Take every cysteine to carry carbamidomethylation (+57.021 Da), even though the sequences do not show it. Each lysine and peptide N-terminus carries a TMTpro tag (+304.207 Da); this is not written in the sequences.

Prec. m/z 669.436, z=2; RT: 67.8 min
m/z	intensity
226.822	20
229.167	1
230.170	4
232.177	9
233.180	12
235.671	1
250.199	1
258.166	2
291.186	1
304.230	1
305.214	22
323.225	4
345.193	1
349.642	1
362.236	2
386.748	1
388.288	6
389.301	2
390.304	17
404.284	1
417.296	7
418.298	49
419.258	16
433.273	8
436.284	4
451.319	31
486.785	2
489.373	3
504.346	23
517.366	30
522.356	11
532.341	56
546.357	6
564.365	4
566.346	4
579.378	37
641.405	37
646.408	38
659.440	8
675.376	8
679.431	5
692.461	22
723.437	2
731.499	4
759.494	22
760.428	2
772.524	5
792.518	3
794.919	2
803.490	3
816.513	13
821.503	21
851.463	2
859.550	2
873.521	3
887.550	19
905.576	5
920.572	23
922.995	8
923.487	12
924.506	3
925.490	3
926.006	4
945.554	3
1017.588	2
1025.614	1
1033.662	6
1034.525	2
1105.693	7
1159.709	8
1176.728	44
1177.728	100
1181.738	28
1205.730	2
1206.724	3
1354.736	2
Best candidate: LVELGAK
Match probability: 90%
Could also be: IVEIGAK 10%
Chemical formula: C49[13C]14H110N10[15N]4O16
Theoretical neutral mass: 1336.8575 Da
Share of listed intensity explained: 44%
Bond coverage: 6 of 6
Precursor neutral mass: 1336.857 Da
Order taken from the database: none
Assigned peaks for the leading candidate: {"b1": 418.298, "b3": 646.408, "y3": 579.378, "y1": 451.319, "b2": 517.366, "y2-H2O": 504.346, "y6": 920.572, "whole tag": 305.214, "y4": 692.461, "b4": 759.494, "y5": 821.503, "b6": 887.550, "a1": 390.304, "b5": 816.513, "y2": 522.356, "a4": 731.499, "y5-H2O": 803.490, "a2": 489.373}
Probably mixed in: IAGLEVK [z=2] - b3 546.357, b4 659.440, y3 679.431, y4 792.518

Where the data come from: The peptides come from proteins digested with trypsin. Measurements were performed with Orbitrap Fusion Lumos as the instrument.